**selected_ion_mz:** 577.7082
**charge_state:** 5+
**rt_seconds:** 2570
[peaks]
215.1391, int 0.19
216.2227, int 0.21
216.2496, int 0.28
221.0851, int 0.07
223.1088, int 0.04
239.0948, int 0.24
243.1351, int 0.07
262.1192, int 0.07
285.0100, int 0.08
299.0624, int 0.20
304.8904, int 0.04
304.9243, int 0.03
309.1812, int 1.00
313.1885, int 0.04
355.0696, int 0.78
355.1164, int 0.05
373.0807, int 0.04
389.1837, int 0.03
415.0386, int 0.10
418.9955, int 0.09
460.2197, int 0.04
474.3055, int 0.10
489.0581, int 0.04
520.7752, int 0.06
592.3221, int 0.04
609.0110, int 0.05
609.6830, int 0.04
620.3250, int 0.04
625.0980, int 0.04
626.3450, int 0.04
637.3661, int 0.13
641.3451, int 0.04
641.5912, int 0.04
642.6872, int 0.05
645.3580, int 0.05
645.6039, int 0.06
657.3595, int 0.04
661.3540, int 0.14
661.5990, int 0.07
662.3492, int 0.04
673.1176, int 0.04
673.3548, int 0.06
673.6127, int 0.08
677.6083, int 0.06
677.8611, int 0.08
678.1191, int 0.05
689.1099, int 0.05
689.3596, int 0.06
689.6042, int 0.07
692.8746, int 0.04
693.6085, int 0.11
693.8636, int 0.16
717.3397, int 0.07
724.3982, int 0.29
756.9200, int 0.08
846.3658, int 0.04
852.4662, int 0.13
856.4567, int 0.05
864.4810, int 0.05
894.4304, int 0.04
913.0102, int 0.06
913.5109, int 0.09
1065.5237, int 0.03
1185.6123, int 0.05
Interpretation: LEM(+15.99)IGRNETPSKKAKFWQSYVRSL, 99%
Modified residues: oxidation on M3; Calculated mass: 2883.5065 Da; Explained intensity: 21%; Source protein: Myofilin (HERILL_LOCUS15006, A0A7R8V4S6); Taxon: Hermetia illucens; Precursor neutral mass: 2883.505 Da
Assignments:
| m/z | ion |
|---|---|
| 474.3055 | y4 |
| 637.3661 | y5 |
| 724.3982 | y6 |
| 852.4662 | y7 |
| 1185.6123 | y9 |
| 657.3595 | y10²⁺ |
| 692.8746 | y11²⁺ |
| 756.9200 | y12²⁺ |
| 864.4810 | y14²⁺ |
| 913.0102 | y15²⁺ |
| 609.0110 | y15³⁺ |
| 642.6872 | y16³⁺ |
| 243.1351 | b2 |
| 215.1391 | a2 |
| 913.5109 | y15²⁺ isotope |

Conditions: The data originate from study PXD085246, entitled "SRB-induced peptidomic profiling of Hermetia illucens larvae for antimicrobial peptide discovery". organism=Hermetia illucens. Experimental condition: material: whole larvae; time: fifth-instar larvae, 24 h after challenge; treatment: untreated control; extract: 8 M urea lysate, ultrafiltration filtrate (peptides). The workflow contained no protease digestion step. MS2 spectra: HCD, acquired on Q Exactive HF-X.